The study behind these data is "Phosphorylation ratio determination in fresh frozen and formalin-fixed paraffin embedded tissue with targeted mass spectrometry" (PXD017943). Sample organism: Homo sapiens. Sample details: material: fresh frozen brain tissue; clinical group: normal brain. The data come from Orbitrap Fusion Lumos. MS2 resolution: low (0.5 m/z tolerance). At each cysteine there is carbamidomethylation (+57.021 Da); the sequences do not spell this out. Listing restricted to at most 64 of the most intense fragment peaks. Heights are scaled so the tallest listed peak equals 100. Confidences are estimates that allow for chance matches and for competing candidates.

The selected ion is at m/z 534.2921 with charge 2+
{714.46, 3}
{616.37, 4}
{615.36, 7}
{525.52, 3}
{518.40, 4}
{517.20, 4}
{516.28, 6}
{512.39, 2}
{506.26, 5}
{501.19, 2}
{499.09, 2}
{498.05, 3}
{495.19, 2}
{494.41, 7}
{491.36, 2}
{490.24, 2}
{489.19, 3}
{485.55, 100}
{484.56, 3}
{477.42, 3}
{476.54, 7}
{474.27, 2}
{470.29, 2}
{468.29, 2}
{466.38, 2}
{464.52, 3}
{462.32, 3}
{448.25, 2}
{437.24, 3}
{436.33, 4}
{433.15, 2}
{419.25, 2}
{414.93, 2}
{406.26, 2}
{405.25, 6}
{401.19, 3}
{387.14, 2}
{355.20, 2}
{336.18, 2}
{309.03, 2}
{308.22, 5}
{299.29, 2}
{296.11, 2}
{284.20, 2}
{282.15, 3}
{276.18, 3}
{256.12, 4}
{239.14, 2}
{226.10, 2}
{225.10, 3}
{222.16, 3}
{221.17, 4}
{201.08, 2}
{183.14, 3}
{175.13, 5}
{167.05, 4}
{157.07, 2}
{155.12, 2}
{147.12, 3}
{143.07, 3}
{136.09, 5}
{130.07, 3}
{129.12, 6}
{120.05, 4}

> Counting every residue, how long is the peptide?
8 residues.

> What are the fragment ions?
immonium F	120.05
y1	175.13
b2-NH3	239.14
b2	256.12
b3	355.20
precursor-H3PO4²⁺	485.55
y4-H3PO4	518.40
y5-H3PO4	615.36
y6-H3PO4	714.46

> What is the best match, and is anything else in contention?
VRVPFIT(ph)R
Match confidence: very strong